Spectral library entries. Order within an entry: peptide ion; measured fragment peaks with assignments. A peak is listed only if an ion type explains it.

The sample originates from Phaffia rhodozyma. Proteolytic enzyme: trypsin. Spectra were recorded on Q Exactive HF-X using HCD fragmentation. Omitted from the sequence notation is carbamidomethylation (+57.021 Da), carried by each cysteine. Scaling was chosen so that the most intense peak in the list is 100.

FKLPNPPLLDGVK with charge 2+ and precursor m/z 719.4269
m/z: 120.081; Int: 14 = immonium F
m/z: 129.102; Int: 53 = y1-H2O
m/z: 130.086; Int: 4 = y1-NH3
m/z: 147.113; Int: 9 = y1
m/z: 157.097; Int: 8 = int GV
m/z: 184.108; Int: 5 = int PN-CO
m/z: 211.144; Int: 4 = int LP
m/z: 212.103; Int: 27 = int PN
m/z: 259.144; Int: 3 = b2-NH3
m/z: 276.171; Int: 56 = b2
m/z: 303.202; Int: 9 = y3
m/z: 325.187; Int: 5 = int LPN
m/z: 371.244; Int: 26 = b3-H2O
m/z: 372.226; Int: 6 = b3-NH3
m/z: 389.254; Int: 64 = b3
m/z: 418.229; Int: 3 = y4
m/z: 419.755; Int: 11 = y8²⁺
m/z: 525.304; Int: 16 = y10²⁺
m/z: 531.314; Int: 4 = y5
m/z: 536.307; Int: 11 = int PPLLD
m/z: 581.845; Int: 14 = y11²⁺
m/z: 600.350; Int: 3 = b5
m/z: 632.375; Int: 4 = int PNPPLL
m/z: 741.451; Int: 10 = y7
m/z: 820.491; Int: 5 = y8-H2O
m/z: 838.503; Int: 81 = y8
m/z: 952.547; Int: 11 = y9
m/z: 1031.590; Int: 3 = y10-H2O
m/z: 1032.586; Int: 4 = y10-H2O isotope
m/z: 1049.599; Int: 100 = y10
m/z: 1162.683; Int: 15 = y11
Match confidence: secure

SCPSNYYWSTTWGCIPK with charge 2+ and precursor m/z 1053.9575
m/z: 129.102; Int: 11 = y1-H2O
m/z: 147.113; Int: 11 = y1
m/z: 157.097; Int: 6 = int PS-CO
m/z: 159.092; Int: 6 = immonium W
m/z: 185.092; Int: 11 = int PS
m/z: 220.075; Int: 14 = a2
m/z: 226.155; Int: 14 = y2-H2O
m/z: 244.165; Int: 100 = y2
m/z: 248.070; Int: 49 = b2
m/z: 278.113; Int: 5 = int NY
m/z: 281.124; Int: 24 = int PSN-H2O
m/z: 299.135; Int: 44 = int PSN
m/z: 345.122; Int: 8 = b3
m/z: 357.249; Int: 13 = y3
m/z: 404.137; Int: 6 = int WGC
m/z: 414.144; Int: 5 = b4-H2O
m/z: 462.198; Int: 39 = int PSNY
m/z: 517.280; Int: 9 = y4
m/z: 529.170; Int: 13 = b5-NH3
m/z: 574.302; Int: 36 = y5
m/z: 625.261; Int: 18 = int PSNYY
m/z: 691.251; Int: 13 = b6-H2O
m/z: 692.238; Int: 10 = b6-NH3
m/z: 709.260; Int: 14 = b6
m/z: 760.381; Int: 20 = y6
m/z: 811.342; Int: 9 = int PSNYYW
m/z: 855.302; Int: 5 = b7-NH3
m/z: 861.429; Int: 17 = y7
m/z: 921.915; Int: 6 = y15-NH3²⁺
m/z: 930.425; Int: 9 = y15²⁺
m/z: 930.926; Int: 19 = y15²⁺ isotope
m/z: 962.476; Int: 19 = y8
m/z: 1049.508; Int: 55 = y9
m/z: 1235.588; Int: 56 = y10
m/z: 1398.651; Int: 42 = y11
m/z: 1399.655; Int: 47 = y11 isotope
m/z: 1561.711; Int: 12 = y12
m/z: 1562.718; Int: 15 = y12 isotope
m/z: 1859.846; Int: 7 = y15
m/z: 1860.845; Int: 14 = y15 isotope
Match confidence: secure

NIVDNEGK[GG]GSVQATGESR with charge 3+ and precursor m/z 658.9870
m/z: 145.061; Int: 5 = int GS
m/z: 175.119; Int: 10 = y1
m/z: 200.139; Int: 100 = a2
m/z: 228.134; Int: 42 = b2
m/z: 262.151; Int: 15 = y2
m/z: 327.203; Int: 7 = b3
m/z: 365.677; Int: 4 = y7-H2O²⁺
m/z: 387.198; Int: 8 = int K[GG]GS
m/z: 448.215; Int: 17 = y4
m/z: 549.262; Int: 22 = y5
m/z: 602.290; Int: 4 = y6-H2O
m/z: 620.300; Int: 30 = y6
m/z: 645.823; Int: 7 = y12²⁺
m/z: 710.344; Int: 4 = y13²⁺
m/z: 731.332; Int: 5 = y7-NH3
m/z: 748.358; Int: 30 = y7
m/z: 767.368; Int: 3 = y14²⁺
m/z: 824.881; Int: 3 = y15²⁺
m/z: 847.427; Int: 7 = y8
m/z: 874.414; Int: 8 = y16²⁺
m/z: 934.460; Int: 6 = y9
m/z: 973.465; Int: 3 = y10-H2O
m/z: 991.480; Int: 35 = y10
m/z: 1233.615; Int: 3 = y11
m/z: 1290.641; Int: 7 = y12
Match confidence: secure

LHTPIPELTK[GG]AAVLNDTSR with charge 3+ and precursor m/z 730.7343
m/z: 110.072; Int: 59 = immonium H
m/z: 175.119; Int: 44 = y1
m/z: 251.150; Int: 100 = b2
m/z: 352.197; Int: 53 = b3
m/z: 363.198; Int: 20 = y3
m/z: 592.268; Int: 27 = y5
m/z: 705.352; Int: 50 = y6
m/z: 804.419; Int: 48 = y7
m/z: 814.932; Int: 46 = y14²⁺
m/z: 875.457; Int: 53 = y8
m/z: 946.493; Int: 64 = y9
Match confidence: secure